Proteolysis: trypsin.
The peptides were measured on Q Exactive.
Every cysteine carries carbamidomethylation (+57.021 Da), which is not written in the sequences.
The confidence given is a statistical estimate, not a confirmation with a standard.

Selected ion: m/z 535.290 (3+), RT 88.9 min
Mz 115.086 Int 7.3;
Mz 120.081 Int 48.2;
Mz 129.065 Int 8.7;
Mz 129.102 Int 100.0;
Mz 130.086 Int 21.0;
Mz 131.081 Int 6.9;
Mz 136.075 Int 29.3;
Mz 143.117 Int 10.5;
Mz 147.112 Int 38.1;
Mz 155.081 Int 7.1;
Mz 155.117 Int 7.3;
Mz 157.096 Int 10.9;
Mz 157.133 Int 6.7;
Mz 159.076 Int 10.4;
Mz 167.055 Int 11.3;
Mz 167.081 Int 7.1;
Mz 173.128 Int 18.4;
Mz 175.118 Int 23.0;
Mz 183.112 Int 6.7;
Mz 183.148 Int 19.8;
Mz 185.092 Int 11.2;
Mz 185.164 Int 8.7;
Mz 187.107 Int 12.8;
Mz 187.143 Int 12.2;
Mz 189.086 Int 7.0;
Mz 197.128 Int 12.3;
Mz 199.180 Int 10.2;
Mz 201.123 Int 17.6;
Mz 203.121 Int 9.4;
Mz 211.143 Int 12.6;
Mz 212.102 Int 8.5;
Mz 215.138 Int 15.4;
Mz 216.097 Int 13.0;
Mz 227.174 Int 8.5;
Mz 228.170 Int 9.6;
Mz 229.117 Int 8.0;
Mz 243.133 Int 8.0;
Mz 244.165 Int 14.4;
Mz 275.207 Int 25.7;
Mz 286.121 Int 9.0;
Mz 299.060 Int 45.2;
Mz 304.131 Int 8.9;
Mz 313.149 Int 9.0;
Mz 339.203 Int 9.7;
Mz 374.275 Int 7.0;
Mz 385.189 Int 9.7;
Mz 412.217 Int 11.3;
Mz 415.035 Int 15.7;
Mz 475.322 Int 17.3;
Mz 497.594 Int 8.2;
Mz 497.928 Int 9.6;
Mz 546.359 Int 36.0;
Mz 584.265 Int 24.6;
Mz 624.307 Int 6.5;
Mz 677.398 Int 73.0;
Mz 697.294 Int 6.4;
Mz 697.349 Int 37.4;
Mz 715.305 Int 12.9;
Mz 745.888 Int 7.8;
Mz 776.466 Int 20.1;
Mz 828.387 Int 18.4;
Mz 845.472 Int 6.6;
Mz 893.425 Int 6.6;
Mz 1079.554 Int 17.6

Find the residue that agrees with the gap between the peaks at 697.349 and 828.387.
The match is methionine (M): gap 131.038, residue mass 131.040.

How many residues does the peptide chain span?
The peptide has 16 residues.

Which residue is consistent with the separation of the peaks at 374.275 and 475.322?
Gap: 101.047 | Match: threonine (T) | Residue mass: 101.048

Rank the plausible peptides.
LPSAGVGDMVMATVKK - confident, 99%

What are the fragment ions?
129.10 = y1-H2O | 677.40 = y6 | 147.11 = y1 | 697.35 = b8 | 546.36 = y5 | 275.21 = y2 | 130.09 = y1-NH3 | 776.47 = y7 | 183.15 = a2 | 828.39 = b9 | 1079.55 = y10 | 475.32 = y4 | 216.10 = internal-SAG | 211.14 = b2 | 412.22 = internal-PSAGV | 339.20 = y6++ | 497.93 = y15+++ iso1 | 286.12 = internal-MAT-H2O | 313.15 = internal-PSAG | 304.13 = internal-MAT | 497.59 = y15+++ | 745.89 = y15++ | 374.28 = y3